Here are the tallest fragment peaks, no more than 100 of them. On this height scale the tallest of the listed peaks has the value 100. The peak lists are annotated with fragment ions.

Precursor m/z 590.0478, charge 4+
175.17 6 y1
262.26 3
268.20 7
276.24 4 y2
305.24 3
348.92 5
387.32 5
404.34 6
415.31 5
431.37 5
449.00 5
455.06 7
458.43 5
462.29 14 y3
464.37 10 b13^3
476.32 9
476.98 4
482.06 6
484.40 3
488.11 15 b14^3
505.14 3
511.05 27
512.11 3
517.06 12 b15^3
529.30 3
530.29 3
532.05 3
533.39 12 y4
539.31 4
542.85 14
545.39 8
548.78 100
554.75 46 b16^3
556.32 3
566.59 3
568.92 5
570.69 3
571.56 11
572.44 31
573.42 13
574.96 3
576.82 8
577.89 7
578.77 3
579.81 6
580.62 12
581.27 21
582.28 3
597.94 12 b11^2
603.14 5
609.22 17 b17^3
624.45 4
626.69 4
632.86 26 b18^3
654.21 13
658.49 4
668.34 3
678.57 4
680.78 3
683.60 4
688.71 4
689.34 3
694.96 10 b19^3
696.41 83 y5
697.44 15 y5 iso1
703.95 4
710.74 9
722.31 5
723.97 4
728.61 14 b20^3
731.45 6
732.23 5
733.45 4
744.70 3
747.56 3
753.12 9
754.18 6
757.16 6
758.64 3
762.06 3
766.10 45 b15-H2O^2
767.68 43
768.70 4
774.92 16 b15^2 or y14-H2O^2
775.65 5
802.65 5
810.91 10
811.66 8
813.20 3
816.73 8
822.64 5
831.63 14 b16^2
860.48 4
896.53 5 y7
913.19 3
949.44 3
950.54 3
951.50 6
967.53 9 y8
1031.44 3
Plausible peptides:
- EHQKGNPTSTNPVASIYAWTR [99%]
PTMs: none
Chemical formula: C103H157N31O33
Intensity explained: 39%
Cleavages seen: 9 of 20
Residues the ladder does not order: E1-N11, P12-V13

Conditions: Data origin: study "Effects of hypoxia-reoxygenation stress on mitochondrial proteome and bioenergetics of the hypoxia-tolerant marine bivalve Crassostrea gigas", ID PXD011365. Sample species: Magallana gigas. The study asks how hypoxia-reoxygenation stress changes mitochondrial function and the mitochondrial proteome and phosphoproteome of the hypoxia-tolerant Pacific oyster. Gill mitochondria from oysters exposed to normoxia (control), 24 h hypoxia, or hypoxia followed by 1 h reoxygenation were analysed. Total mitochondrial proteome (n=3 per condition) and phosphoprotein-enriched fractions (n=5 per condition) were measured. Conditions of this sample: material: gill mitochondria. Proteins were subjected to digestion with trypsin. The technique used to fragment the peptides was CID. Low-resolution MS/MS; allow 0.5 m/z on fragment masses.